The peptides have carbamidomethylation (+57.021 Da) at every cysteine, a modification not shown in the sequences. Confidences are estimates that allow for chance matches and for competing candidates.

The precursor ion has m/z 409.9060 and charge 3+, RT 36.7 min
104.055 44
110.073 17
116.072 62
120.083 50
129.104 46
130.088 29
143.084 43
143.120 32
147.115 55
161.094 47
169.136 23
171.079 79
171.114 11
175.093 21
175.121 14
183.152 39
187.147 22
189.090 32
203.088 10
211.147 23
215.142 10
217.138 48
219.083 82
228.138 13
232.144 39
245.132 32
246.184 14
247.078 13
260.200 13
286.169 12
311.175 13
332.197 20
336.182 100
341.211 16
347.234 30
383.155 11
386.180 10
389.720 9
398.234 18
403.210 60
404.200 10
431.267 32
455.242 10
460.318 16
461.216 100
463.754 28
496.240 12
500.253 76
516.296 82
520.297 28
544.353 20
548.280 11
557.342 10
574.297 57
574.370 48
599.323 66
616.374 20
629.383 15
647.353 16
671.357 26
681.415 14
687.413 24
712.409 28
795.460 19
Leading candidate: LRDDVLLNNR
Match confidence: confident, 98%
Modifications: none; Elemental formula: C51H90N18O17; Mass error: +18.7 ppm; Bonds covered: 5 of 9; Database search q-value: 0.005; Protein match: Glucokinase (glcK, A0A1D2LU08); Precursor neutral mass: 1226.696 Da; Order not fixed by the main ion series: L1-D4
What each peak is: y1 +R 175.121 | y3 +NN 403.210 | y4 +L 516.296 | y5 +L 629.383 | b4 500.253 | b5 +V 599.323 | b6 +L 712.409 | y3-NH3 386.180
Probably mixed in: STLMNHIVGQK, charge 3, m/z 409.90; its peaks: y1 147.115 | b2 189.090 | y3 332.197 | y4 431.267 | y5 544.353 | y6 681.415 | y7 795.460

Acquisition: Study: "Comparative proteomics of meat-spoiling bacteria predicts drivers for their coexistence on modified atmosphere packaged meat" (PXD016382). Conditions of this sample: material: bacterial cells; medium: meat simulation medium; time: exponential growth phase. Digest: trypsin. Instrument: Q Exactive HF-X, HCD.